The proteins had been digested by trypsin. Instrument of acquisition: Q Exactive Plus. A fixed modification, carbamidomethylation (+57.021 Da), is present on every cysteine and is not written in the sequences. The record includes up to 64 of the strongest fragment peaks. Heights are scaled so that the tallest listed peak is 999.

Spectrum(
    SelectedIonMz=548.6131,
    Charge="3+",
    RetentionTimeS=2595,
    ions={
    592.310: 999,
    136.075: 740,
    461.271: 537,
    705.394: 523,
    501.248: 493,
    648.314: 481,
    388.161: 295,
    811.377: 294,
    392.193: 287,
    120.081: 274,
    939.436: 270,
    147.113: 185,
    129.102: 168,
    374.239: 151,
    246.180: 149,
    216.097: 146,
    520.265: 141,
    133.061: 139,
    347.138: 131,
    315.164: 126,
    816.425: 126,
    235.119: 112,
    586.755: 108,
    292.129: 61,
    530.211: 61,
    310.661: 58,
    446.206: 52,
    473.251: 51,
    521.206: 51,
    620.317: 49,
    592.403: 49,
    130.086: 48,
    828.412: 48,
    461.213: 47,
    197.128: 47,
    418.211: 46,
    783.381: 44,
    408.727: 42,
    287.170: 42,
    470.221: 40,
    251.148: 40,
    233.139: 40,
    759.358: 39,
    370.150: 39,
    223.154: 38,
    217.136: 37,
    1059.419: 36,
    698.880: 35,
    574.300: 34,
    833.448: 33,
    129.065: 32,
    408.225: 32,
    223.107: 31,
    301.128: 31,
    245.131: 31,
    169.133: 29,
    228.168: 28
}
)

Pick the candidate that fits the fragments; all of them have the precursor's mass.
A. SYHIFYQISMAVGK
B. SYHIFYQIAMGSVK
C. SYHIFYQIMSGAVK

C = SYHIFYQIMSGAVK.

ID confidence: high, 99%
Assignments: 147.113 (y1 +K), 246.180 (y2 +V), 374.239 (y4 +GA), 461.271 (y5 +S), 592.310 (y6 +M), 705.394 (y7 +I), 833.448 (y8 +Q), 388.161 (b3 +SYH), 501.248 (b4 +I), 648.314 (b5 +F), 811.377 (b6 +Y), 939.436 (b7 +Q), 470.221 (b7++), 129.102 (y1-H2O), 130.086 (y1-NH3), 228.168 (y2-H2O), 574.300 (y6-H2O), 816.425 (y8-NH3), 408.225 (y8-H2O++), 370.150 (b3-H2O), 461.213 (b7-H2O++), 223.107 (a2), 473.251 (a4), 620.317 (a5), 783.381 (a6), 129.065 (int(GA)), 216.097 (int(SGA)), 217.136 (int(IM-CO)), 223.154 (int(HI-CO)), 245.131 (int(IM)), 251.148 (int(HI)), 292.129 (int(YQ)), 301.128 (int(YH)), 315.164 (int(SGAV)), 347.138 (int(MSGA)), 120.081 (imm(F)), 136.075 (imm(Y))